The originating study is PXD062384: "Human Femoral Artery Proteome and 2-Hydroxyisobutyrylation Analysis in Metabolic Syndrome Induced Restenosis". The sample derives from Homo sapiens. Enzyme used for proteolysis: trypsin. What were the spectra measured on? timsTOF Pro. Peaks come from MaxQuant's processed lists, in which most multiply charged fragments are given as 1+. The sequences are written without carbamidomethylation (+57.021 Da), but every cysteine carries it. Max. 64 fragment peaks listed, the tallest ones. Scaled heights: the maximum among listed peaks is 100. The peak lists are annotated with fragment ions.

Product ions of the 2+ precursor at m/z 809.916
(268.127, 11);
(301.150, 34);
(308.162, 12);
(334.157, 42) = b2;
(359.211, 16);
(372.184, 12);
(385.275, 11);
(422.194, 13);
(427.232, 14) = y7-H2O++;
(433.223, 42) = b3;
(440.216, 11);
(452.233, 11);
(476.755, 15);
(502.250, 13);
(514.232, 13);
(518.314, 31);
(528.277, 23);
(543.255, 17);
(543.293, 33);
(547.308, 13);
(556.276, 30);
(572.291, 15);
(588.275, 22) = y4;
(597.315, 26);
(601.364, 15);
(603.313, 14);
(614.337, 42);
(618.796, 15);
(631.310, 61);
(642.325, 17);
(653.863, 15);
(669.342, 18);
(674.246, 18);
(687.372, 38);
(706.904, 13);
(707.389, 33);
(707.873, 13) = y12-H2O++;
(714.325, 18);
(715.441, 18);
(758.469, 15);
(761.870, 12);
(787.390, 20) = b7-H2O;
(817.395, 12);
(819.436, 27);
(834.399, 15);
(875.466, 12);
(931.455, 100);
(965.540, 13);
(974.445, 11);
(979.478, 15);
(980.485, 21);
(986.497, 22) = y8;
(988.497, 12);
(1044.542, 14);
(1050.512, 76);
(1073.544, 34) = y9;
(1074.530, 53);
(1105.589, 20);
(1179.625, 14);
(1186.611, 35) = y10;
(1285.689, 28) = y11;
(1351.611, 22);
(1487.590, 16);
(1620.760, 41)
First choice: WFVLSN(+0.98)GLLSYYR
Reliability: toss-up, 60%